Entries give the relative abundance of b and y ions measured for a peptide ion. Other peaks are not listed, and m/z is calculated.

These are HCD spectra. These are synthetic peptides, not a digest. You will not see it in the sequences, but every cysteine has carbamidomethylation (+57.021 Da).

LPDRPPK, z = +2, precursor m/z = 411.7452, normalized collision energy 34
[326.171,999] (b3) | [211.144,512] (b2) | [612.346,440] (y5) | [482.272,316] (b4) | [497.319,274] (y4)

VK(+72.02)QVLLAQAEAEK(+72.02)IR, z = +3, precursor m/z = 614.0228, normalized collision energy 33
[175.119,999] (y1) | [888.479,416] (y7) | [688.399,386] (y5) | [817.441,379] (y6) | [640.403,304] (b5) | [428.250,218] (b3) | [288.203,213] (y2) | [617.362,193] (y4) |
[300.192,187] (b2) | [753.487,176] (b6) | [527.319,163] (b4) | [488.319,118] (y3) | [377.247,112] (b6²⁺) | [1016.537,112] (y8) | [412.766,100] (b7²⁺) | [1087.574,90] (y9) |
[824.524,57] (b7) | [320.705,42] (b5²⁺)

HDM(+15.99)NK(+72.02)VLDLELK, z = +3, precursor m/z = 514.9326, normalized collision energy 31
[515.313,999] (y8²⁺) | [357.647,613] (b5²⁺) | [730.435,566] (y6) | [514.171,425] (b4) | [714.288,293] (b5) | [617.350,283] (y5) | [260.197,213] (y2) | [502.324,177] (y4) |
[829.503,166] (y7) | [147.113,105] (y1) | [813.356,89] (b6) | [253.093,73] (b2) | [389.239,43] (y3) | [365.721,19] (y6²⁺) | [407.182,18] (b6²⁺) | [400.129,17] (b3) |
[1041.467,11] (b8) | [257.589,6] (b4²⁺) | [463.724,6] (b7²⁺) | [926.440,4] (b7) | [251.665,4] (y4²⁺) | [521.237,3] (b8²⁺) | [642.300,2] (b10²⁺) | [200.568,2] (b3²⁺) |
[572.335,2] (y9²⁺) | [698.842,2] (b11²⁺) | [1283.594,1] (b10)

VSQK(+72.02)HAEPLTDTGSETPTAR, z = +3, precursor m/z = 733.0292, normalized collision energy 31
[175.119,999] (y1) | [852.421,486] (b7) | [818.400,420] (y8) | [761.379,269] (y7) | [1034.475,220] (y10) | [444.257,208] (y4) | [545.304,181] (y5) | [475.241,125] (b8²⁺) |
[674.347,118] (y6) | [1062.558,109] (b9) | [1135.523,108] (y11) | [919.448,99] (y9) | [652.341,65] (b5) | [187.108,61] (b2) | [531.783,48] (b9²⁺) | [723.378,46] (b6) |
[762.370,43] (b14²⁺) | [639.820,34] (b11²⁺) | [426.714,31] (b7²⁺) | [222.632,28] (y4²⁺) | [515.282,23] (b4) | [1163.605,20] (b10) | [315.166,19] (b3) | [1278.632,18] (b11) |
[1523.734,16] (b14) | [949.474,15] (b8) | [718.854,14] (b13²⁺) | [1345.659,13] (y13) | [273.156,10] (y5²⁺) | [773.373,7] (y15²⁺) | [409.704,7] (y8²⁺) | [347.204,6] (y3) |
[1248.607,6] (y12) | [582.306,5] (b10²⁺)

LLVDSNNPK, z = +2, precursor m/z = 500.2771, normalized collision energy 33
[773.379,999] (y7) | [674.310,587] (y6) | [227.175,413] (b2) | [147.113,353] (y1) | [559.283,333] (y5) | [244.166,305] (y2) | [886.463,157] (y8) | [358.208,75] (y3) |
[472.251,34] (y4) | [853.441,12] (b8)

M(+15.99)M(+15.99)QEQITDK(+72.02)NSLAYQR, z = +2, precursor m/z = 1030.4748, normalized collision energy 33
[1267.628,999] (y10) | [175.119,934] (y1) | [466.241,691] (y3) | [295.078,675] (b2) | [537.278,614] (y4) | [303.178,480] (y2) | [851.437,319] (y7) | [737.394,300] (y6) |
[423.137,206] (b3)

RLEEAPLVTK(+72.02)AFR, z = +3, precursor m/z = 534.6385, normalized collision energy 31
[599.315,999] (b5) | [694.388,937] (y5) | [793.457,599] (y6) | [809.452,576] (b7) | [175.119,374] (y1) | [393.224,373] (y3) | [593.341,303] (y4) | [322.187,232] (y2) |
[528.278,209] (b4) | [347.698,185] (y5²⁺) | [348.687,155] (b6²⁺) | [405.229,132] (b7²⁺) | [399.235,85] (b3) | [906.541,83] (y7) | [300.161,81] (b5²⁺) | [908.520,69] (b8) |
[297.174,63] (y4²⁺) | [502.300,53] (y8²⁺) | [397.232,48] (y6²⁺) | [1009.568,47] (b9) | [264.642,29] (b4²⁺) | [1003.594,25] (y8) | [270.192,16] (b2) | [454.764,12] (b8²⁺) |
[1280.721,12] (b11)

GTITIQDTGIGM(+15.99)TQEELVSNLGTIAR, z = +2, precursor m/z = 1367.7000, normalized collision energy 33
[831.468,999] (y8) | [175.119,804] (y1) | [517.309,659] (y5) | [373.208,530] (b4) | [930.537,409] (y9) | [1043.621,367] (y10) | [246.156,321] (y2) | [1172.663,285] (y11) |
[1530.812,240] (y14) | [359.240,231] (y3) | [744.436,186] (y7) | [630.393,178] (y6) | [1734.869,174] (y16) | [460.288,138] (y4)

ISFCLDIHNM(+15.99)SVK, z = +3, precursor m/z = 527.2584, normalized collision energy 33
[731.350,999] (y6) | [959.461,859] (y8) | [594.292,730] (y5) | [147.113,649] (y1) | [201.123,648] (b2) | [1072.546,635] (y9) | [844.435,502] (y7) | [536.776,361] (y9²⁺) |
[366.179,343] (y6²⁺) | [422.721,300] (y7²⁺) | [246.181,168] (y2) | [333.213,153] (y3) | [480.234,137] (y8²⁺) | [480.249,137] (y4) | [667.797,67] (b11²⁺)

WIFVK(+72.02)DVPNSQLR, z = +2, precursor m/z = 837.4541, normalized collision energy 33
[714.389,999] (y6) | [1128.601,674] (y9) | [1374.738,622] (y11) | [928.485,621] (y8) | [813.458,550] (y7) | [300.171,470] (b2) | [1227.669,364] (y10) | [447.239,200] (b3) |
[175.119,155] (y1) | [288.203,54] (y2) | [546.307,38] (b4) | [617.337,37] (y5) | [503.294,35] (y4) | [564.804,30] (y9²⁺) | [1487.822,25] (y12) | [861.451,19] (b6) |
[416.262,16] (y3)

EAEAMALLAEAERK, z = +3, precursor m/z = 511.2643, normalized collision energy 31
[703.373,999] (y6) | [816.457,663] (y7) | [500.793,594] (y9²⁺) | [632.336,530] (y5) | [201.087,529] (b2) | [503.294,350] (y4) | [465.274,317] (y8²⁺) | [566.313,317] (y10²⁺) |
[601.832,275] (y11²⁺) | [147.113,272] (y1) | [408.732,202] (y7²⁺) | [352.190,187] (y6²⁺) | [303.214,185] (y2) | [929.541,159] (y8) | [666.353,132] (y12²⁺) | [1000.579,116] (y9) |
[432.257,42] (y3) | [1131.619,31] (y10) | [252.150,25] (y4²⁺) | [603.244,15] (b6) | [401.167,13] (b4) | [716.328,13] (b7) | [701.872,11] (y13²⁺)

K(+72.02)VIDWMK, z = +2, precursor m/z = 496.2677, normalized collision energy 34
[692.344,999] (y5) | [147.113,521] (y1) | [464.233,405] (y3) | [791.412,347] (y6) | [278.153,335] (y2) | [579.260,316] (y4) | [300.192,311] (b2) | [528.303,116] (b4) |
[413.276,85] (b3) | [290.133,60] (y4²⁺)

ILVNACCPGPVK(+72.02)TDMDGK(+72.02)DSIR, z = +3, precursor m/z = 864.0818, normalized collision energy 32
[1209.542,999] (y10) | [747.400,795] (y6) | [862.427,730] (y7) | [175.119,675] (y1) | [1108.494,612] (y9) | [922.423,563] (b16²⁺) | [227.175,516] (b2) | [993.467,402] (y8) |
[375.235,335] (y3) | [490.262,253] (y4) | [1409.658,245] (y11) | [880.430,208] (y15²⁺) | [803.393,137] (y13²⁺) | [985.459,129] (b9) | [690.378,103] (y5) | [511.324,82] (b5) |
[326.244,60] (b3) | [497.237,54] (y8²⁺) | [1605.779,49] (y13) | [288.203,49] (y2) | [374.203,48] (y6²⁺) | [705.332,40] (y11²⁺) | [1508.726,20] (y12) | [431.717,18] (y7²⁺) |
[1759.853,12] (y15) | [928.438,11] (b8) | [1181.581,10] (b11)

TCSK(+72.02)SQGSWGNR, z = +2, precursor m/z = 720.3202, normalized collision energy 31
[891.407,999] (y8) | [676.316,903] (y6) | [1178.555,828] (y10) | [804.375,392] (y7) | [346.183,338] (y3) | [175.119,319] (y1) | [532.263,273] (y4) | [619.295,259] (y5) |
[1091.523,225] (y9) | [908.378,25] (b8) | [821.346,20] (b7)